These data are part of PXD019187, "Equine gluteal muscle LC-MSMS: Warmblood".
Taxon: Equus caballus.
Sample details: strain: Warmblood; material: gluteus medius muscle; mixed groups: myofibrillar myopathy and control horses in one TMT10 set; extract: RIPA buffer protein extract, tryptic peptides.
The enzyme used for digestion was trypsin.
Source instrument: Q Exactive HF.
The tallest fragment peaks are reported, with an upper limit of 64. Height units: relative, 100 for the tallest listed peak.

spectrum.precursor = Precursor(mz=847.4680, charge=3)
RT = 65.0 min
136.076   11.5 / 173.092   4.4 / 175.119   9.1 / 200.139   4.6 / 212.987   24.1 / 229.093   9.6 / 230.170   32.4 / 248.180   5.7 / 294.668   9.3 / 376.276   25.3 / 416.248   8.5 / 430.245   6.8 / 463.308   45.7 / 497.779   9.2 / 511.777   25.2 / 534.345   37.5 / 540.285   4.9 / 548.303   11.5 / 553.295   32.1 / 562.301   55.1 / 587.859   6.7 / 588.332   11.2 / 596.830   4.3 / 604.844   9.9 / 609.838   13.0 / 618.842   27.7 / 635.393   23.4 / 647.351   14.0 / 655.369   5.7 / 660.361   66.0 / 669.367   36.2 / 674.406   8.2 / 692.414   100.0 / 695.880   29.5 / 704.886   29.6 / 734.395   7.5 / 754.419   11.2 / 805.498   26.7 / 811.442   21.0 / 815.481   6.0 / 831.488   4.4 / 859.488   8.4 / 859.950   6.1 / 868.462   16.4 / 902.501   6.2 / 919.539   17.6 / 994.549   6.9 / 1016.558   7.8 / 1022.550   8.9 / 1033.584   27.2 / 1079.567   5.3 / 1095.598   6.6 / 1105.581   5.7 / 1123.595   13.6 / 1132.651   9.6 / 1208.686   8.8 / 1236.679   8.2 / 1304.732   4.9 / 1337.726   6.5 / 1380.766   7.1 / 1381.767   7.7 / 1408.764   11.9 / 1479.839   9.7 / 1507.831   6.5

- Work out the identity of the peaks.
  376.276 is y1 +K(tmt), 463.308 is y2 +S, 534.345 is y3 +A, 635.393 is y4 +T, 692.414 is y5 +G, 805.498 is y6 +L, 919.539 is y7 +N, 1033.584 is y8 +N, 1132.651 is y9 +V, 1304.732 is y11 +TA, 588.332 is b3 +(tmt)-RSD, 294.668 is b3^2+, 859.488 is b6 +TGL, 430.245 is b6^2+, 1022.550 is b7 +Y, 511.777 is b7^2+, 1123.595 is b8 +T, 562.301 is b8^2+, 1236.679 is b9 +I, 618.842 is b9^2+, 1337.726 is b10 +T, 669.367 is b10^2+, 1408.764 is b11 +A, 704.886 is b11^2+, 1507.831 is b12 +V, 754.419 is b12^2+, 811.442 is b13^2+ +N, 868.462 is b14^2+ +N, 674.406 is y5-H2O, 1016.558 is y8-NH3, 1105.581 is b8-H2O, 553.295 is b8-H2O^2+, 609.838 is b9-H2O^2+, 660.361 is b10-H2O^2+, 695.880 is b11-H2O^2+, 859.950 is b14-NH3^2+, 831.488 is a6, 994.549 is a7, 1095.598 is a8, 1208.686 is a9, 1380.766 is a11, 1479.839 is a12, 173.092 is int. TA, 229.093 is int. NN, 136.076 is Imm-Y, 230.170 is whole tag, 1381.767 is a11 iso1

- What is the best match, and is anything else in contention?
  (tmt)-RSDTGLYTITAVNNLGTASK(tmt), probability 0.99

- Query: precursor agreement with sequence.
  Calculated m/z: 847.4743; error: -7.5 ppm.

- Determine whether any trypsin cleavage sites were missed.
  Missed cleavage count: 1; located after R1.